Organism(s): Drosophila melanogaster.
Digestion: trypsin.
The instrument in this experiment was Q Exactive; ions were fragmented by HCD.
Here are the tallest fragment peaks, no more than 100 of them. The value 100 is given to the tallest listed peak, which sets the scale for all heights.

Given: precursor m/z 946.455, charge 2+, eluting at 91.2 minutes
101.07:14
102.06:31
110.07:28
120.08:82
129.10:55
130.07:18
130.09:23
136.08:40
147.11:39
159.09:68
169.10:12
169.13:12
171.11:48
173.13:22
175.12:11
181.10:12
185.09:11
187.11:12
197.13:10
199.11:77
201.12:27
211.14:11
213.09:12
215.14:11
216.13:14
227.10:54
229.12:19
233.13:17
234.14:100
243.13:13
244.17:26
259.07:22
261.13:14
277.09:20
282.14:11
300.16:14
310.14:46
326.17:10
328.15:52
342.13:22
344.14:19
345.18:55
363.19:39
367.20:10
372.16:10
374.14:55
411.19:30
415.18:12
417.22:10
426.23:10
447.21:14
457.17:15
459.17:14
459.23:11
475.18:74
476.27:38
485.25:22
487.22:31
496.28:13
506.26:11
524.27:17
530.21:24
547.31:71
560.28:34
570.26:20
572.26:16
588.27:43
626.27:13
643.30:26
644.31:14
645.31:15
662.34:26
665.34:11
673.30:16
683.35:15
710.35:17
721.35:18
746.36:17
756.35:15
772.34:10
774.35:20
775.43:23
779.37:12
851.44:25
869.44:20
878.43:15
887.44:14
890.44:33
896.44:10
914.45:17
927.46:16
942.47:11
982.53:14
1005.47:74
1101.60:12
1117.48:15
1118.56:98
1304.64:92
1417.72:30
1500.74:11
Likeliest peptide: TPEM[+15.9949]LWLDDLDALESK, 99%
Modified residues: oxidation on M4
Elemental formula: C83H130N18O30S
Calculated mass: 1890.8921 Da
Explained intensity: 70%
Protein match: DNA topoisomerase 2 (Top2, P15348)
Residues: 1160-1175
Taxon: Drosophila melanogaster
Order taken from the database: T1-P2
Annotation: 234.14 is y2, 1118.56 is y10, 1304.64 is y11, 199.11 is b2, 475.18 is b4, 1005.47 is y9, 547.31 is y5, 159.09 is imm. W, 345.18 is y3-H2O, 129.10 is y1-H2O, 374.14 is int(PEM[+15.9949]), 227.10 is int(PE), 328.15 is b3, 171.11 is a2, 310.14 is b3-H2O, 588.27 is b5, 363.19 is y3, 147.11 is y1, 476.27 is y4, 560.28 is a5, 890.44 is y8, 487.22 is int(PEM[+15.9949]L), 102.06 is imm. E, 1417.72 is y12, 411.19 is b4-CH4SO, 201.12 is int(LD-CO), 662.34 is y6, 130.09 is y1-NH3, 259.07 is int(EM[+15.9949]-H2O), 277.09 is int(EM[+15.9949]), 570.26 is b5-H2O, 774.35 is b6, 344.14 is int(LDD), 229.12 is int(LD), 524.27 is b5-CH4SO, 746.36 is a6, 710.35 is b6-CH4SO, 914.45 is prec-CH4SO(2+), 233.13 is int(M[+15.9949]L-CO), 673.30 is int(PEM[+15.9949]LW), 1117.48 is b9, 457.17 is b4-H2O, 645.31 is y6-NH3, 887.44 is b7, 261.13 is int(M[+15.9949]L), 216.13 is y2-H2O, 447.21 is int(M[+15.9949]LW), 459.17 is int(DDLD), 300.16 is a3, 644.31 is y11-NH3(2+), 243.13 is int(LE), 415.18 is int(DLDA), 181.10 is b2-H2O, 215.14 is int(LE-CO)